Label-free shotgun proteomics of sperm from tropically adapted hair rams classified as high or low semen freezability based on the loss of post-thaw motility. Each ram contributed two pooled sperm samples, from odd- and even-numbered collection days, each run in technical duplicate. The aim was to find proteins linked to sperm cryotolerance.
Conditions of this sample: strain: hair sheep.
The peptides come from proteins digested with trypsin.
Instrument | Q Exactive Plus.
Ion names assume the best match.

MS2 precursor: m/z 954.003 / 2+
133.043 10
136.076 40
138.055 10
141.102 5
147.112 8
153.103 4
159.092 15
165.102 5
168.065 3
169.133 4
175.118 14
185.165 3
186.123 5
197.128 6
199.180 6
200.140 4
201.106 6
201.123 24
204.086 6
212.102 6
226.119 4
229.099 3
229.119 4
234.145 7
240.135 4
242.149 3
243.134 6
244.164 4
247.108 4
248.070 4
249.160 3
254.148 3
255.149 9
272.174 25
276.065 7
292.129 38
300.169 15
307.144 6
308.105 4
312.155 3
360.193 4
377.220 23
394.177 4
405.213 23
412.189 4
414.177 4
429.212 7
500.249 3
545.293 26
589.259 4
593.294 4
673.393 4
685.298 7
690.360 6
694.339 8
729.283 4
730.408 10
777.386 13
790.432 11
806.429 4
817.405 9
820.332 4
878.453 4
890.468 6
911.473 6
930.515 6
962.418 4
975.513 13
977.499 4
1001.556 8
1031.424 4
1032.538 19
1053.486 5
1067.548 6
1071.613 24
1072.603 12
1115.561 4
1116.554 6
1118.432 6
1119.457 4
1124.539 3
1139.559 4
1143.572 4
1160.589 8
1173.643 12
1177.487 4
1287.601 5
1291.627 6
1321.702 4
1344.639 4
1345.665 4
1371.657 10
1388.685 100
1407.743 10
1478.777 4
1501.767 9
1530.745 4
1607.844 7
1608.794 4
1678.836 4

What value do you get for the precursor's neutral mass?
The neutral mass is 1905.991 Da, from (m/z − 1.00728) × 2.

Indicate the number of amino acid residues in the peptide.
The peptide has 18 residues.

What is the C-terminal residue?
Residue: lysine (K).

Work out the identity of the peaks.
y1 +K 147.112, y2 +S 234.145, y5 +PVD 545.293, y6 +K 673.393, y7 +G 730.408, y9 +SL 930.515, y10 +A 1001.556, y11 +A 1072.603, y12 +T 1173.643, y14 +SF 1407.743, y15 +A 1478.777, y16 +E 1607.844, b2 +WL 300.169, b3 +E 429.212, b4 +A 500.249, b13-NH3 1345.665, a2 272.174, int PVD 312.155, immonium W 159.092

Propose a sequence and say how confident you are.
WLEASFTAASLGKPVDSK (99%)

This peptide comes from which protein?
Mitochondria-eating protein (JEQ12_017406, A0A836AAQ4), residues 81 to 98 (other genes whose proteins hold it: 1).